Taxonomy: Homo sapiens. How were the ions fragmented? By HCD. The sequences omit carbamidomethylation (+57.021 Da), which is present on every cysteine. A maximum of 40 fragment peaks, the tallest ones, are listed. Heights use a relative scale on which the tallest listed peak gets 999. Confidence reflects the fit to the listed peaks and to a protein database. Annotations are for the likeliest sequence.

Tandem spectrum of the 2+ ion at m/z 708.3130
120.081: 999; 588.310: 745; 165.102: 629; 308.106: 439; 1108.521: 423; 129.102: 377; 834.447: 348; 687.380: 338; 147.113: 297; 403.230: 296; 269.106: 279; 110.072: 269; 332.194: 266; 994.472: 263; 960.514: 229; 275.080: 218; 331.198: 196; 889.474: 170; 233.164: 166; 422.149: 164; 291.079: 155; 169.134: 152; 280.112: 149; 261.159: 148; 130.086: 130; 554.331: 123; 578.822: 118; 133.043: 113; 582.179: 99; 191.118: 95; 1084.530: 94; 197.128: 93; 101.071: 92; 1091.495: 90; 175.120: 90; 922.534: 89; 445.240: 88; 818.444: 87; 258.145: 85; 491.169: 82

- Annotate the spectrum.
  147.113 [y1]; 332.194 [y3]; 403.230 [y4]; 588.310 [y6]; 687.380 [y7]; 834.447 [y8]; 994.472 [y9]; 1108.521 [y10]; 308.106 [b2]; 422.149 [b3]; 582.179 [b4]; 129.102 [y1-H2O]; 130.086 [y1-NH3]; 258.145 [y2-NH3]; 1091.495 [y10-NH3]; 280.112 [a2]; 275.080 [internal CN]; 101.071 [Imm-Q]; 120.081 [Imm-F]; 133.043 [Imm-C(cam)]

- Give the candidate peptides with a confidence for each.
  1. FCNCFVGQAGQK - 99%

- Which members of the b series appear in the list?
  b2, b3 and b4.

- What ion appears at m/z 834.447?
  Ion: y8. m/z: 834.447. Corresponds to the last 8 residues (FVGQAGQK), charge 1+.

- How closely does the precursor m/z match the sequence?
  Calculated m/z 708.3134 implies an error of -0.5 ppm.

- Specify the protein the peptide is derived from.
  Phospholipase A-2-activating protein (PLAA, Q9Y263), residues 663 to 674.